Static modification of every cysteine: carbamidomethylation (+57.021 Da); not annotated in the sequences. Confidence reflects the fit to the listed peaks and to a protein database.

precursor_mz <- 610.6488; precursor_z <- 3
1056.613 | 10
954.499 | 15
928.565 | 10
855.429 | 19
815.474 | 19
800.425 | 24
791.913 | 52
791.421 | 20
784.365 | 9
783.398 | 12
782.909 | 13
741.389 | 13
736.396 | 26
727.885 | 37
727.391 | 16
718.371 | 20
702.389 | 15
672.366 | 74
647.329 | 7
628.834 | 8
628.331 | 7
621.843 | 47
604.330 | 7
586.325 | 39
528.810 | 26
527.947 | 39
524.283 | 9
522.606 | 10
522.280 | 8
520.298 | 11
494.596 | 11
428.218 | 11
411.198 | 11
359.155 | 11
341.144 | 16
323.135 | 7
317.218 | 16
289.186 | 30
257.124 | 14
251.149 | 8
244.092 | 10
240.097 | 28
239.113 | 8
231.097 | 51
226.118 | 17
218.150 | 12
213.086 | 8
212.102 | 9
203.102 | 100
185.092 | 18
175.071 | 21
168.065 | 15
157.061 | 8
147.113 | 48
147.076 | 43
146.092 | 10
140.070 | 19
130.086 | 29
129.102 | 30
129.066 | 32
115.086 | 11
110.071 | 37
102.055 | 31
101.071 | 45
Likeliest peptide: TEQQTADQLLARADAAK
Estimated probability: 99%
Molecular formula: C75H128N24O29
Calculated mass: 1828.9279 Da
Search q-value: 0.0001
Protein match: Laminin subunit gamma-1 (LAMC1, P11047)
Residues: 1330-1346
Order not shown by the fragments: T1-E2, Q8-L9, A11-D14
Peak labels:
1056.613 | 10 y10
954.499 | 15 unknown
928.565 | 10 unknown
855.429 | 19 unknown
815.474 | 19 y8
800.425 | 24 y15²⁺
791.913 | 52 y15-NH3²⁺
791.421 | 20 y15-H2O²⁺
784.365 | 9 unknown
783.398 | 12 unknown
782.909 | 13 unknown
741.389 | 13 unknown
736.396 | 26 y14²⁺
727.885 | 37 y14-NH3²⁺
727.391 | 16 y14-H2O²⁺
718.371 | 20 unknown
702.389 | 15 y7
672.366 | 74 y13²⁺
647.329 | 7 unknown
628.834 | 8 unknown
628.331 | 7 unknown
621.843 | 47 y12²⁺
604.330 | 7 unknown
586.325 | 39 y11²⁺
528.810 | 26 y10²⁺
527.947 | 39 unknown
524.283 | 9 unknown
522.606 | 10 unknown
522.280 | 8 unknown
520.298 | 11 y10-NH3²⁺
494.596 | 11 unknown
428.218 | 11 unknown
411.198 | 11 unknown
359.155 | 11 b3
341.144 | 16 b3-H2O
323.135 | 7 unknown
317.218 | 16 unknown
289.186 | 30 y3
257.124 | 14 internal QQ
251.149 | 8 unknown
244.092 | 10 internal DQ
240.097 | 28 unknown
239.113 | 8 unknown
231.097 | 51 b2
226.118 | 17 unknown
218.150 | 12 y2
213.086 | 8 b2-H2O
212.102 | 9 unknown
203.102 | 100 a2
185.092 | 18 unknown
175.071 | 21 unknown
168.065 | 15 unknown
157.061 | 8 unknown
147.113 | 48 y1
147.076 | 43 unknown
146.092 | 10 unknown
140.070 | 19 unknown
130.086 | 29 y1-NH3
129.102 | 30 y1-H2O
129.066 | 32 unknown
115.086 | 11 unknown
110.071 | 37 unknown
102.055 | 31 imm. E
101.071 | 45 imm. Q
Looks chimeric with: SSSSVHLMEPQTTVVHNATDGIK (4+), giving b2 175.07, y3 317.22, y6 604.33, y7 718.37, y8 855.43, y9 954.50

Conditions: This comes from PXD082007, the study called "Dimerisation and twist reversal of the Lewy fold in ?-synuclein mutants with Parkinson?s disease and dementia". Species sampled: Homo sapiens. Experimental condition: material: brain; extract: sarkosyl-insoluble fraction; method: label-free LC-MS/MS, Q Exactive Plus. The protease here was trypsin. The technique used to fragment the peptides was HCD.